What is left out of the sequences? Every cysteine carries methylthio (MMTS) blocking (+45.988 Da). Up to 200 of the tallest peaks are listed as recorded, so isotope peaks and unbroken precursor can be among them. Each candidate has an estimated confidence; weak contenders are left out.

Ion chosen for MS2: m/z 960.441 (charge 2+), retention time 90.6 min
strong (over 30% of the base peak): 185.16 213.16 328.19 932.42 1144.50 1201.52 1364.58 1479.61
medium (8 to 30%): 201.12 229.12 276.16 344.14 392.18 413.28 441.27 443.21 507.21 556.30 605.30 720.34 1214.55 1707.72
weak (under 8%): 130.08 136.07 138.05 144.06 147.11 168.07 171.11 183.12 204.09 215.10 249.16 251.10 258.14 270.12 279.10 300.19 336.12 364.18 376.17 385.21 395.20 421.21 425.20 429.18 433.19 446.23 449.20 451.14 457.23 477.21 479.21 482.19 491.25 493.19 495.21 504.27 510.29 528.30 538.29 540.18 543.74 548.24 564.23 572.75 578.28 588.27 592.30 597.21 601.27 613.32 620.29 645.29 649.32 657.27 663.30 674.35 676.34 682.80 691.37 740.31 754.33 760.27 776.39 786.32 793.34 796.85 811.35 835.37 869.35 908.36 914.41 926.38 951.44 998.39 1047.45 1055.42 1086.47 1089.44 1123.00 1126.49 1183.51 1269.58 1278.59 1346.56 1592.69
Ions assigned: [(147.11, "y1"), (276.16, "y2"), (504.27, "y4"), (720.34, "y6"), (835.37, "y7"), (932.42, "y8"), (1047.45, "y9"), (1144.50, "y10"), (572.75, "y10++"), (1201.52, "y11"), (601.27, "y11++"), (1364.58, "y12"), (682.80, "y12++"), (1479.61, "y13"), (740.31, "y13++"), (1592.69, "y14"), (796.85, "y14++"), (1707.72, "y15"), (328.19, "b3"), (441.27, "b4"), (556.30, "b5"), (776.39, "b7"), (130.08, "y1-NH3"), (258.14, "y2-H2O"), (914.41, "y8-H2O"), (1126.49, "y10-H2O"), (1183.51, "y11-H2O"), (1346.56, "y12-H2O"), (538.29, "b5-H2O"), (185.16, "a2"), (300.19, "a3"), (413.28, "a4"), (528.30, "a5"), (951.44, "precursor-H2O++"), (201.12, "int DI-CO"), (215.10, "int VD"), (229.12, "int DI"), (251.10, "int DY-CO"), (279.10, "int DY"), (336.12, "int DYG"), (344.14, "int DID"), (392.18, "int IDY"), (443.21, "int VDID"), (449.20, "int IDYG"), (507.21, "int DIDY"), (657.27, "int PDDTLD"), (136.07, "immonium Y")]
Shortlist: {"IVDIDYGPDPDDTLDEK": 0.99}
Chemical formula: C83H126N18O34
Cleavages seen: 13 of 16
From protein: Transthyretin-like family protein (HPBE_LOCUS7136, A0A183FJF0)

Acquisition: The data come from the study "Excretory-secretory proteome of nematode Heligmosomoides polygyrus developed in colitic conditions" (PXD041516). This sample is of Heligmosomoides polygyrus bakeri origin. Sample details: material: excretory-secretory products; time: L4 stage (6 days post infection). The proteins had been digested by trypsin. For these measurements the instrument was LTQ Orbitrap Elite.